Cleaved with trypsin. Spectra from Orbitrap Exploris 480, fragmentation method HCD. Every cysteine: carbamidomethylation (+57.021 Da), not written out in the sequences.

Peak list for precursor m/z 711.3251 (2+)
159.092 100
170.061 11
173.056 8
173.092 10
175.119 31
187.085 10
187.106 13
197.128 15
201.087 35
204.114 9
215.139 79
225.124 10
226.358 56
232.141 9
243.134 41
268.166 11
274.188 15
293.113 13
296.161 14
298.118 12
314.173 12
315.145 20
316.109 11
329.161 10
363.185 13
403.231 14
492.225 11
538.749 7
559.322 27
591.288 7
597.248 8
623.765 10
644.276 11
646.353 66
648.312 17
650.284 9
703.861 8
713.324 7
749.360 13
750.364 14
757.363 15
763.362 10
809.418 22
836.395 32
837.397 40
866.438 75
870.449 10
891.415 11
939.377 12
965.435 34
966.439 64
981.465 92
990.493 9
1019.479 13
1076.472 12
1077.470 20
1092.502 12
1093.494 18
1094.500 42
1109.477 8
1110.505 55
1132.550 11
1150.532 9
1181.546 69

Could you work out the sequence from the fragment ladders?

The neutral mass calculated from the precursor m/z 711.3251 and charge 2+ is 1420.636 Da.

y ladder, read from the C-terminal end, beginning with water plus a proton (19.018):
y1 175.119: +156.101 = R
y2 232.141: +57.022 = G
y3 363.185: +131.044 = M
y4 492.225: +129.040 = E
y5 591.288: +99.063 = V
y6 648.312: +57.024 = G
y7 749.360: +101.048 = T
y8 836.395: +87.035 = S
y9 965.435: +129.040 = E
y10 1093.494: +128.059 = Q
Gap between the last y ion and the whole peptide (MH+): 328.15 = a gap that this step does not resolve

So far the sequence reads {328.15}QESTGVEMGR, with masses in place of the unread parts.

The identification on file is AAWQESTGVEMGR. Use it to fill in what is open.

328.15 = AAW (calculated 328.154)
Its calculated mass is 1420.641 Da, and the precursor gives 1420.636.

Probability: 0.99
What each peak is: [(159.09, "immonium W"), (965.44, "y9"), (836.40, "y8"), (175.12, "y1"), (1093.49, "y10"), (648.31, "y6"), (363.19, "y3"), (749.36, "y7"), (1076.47, "y10-17"), (492.23, "y4"), (329.16, "b3"), (232.14, "y2"), (591.29, "y5")]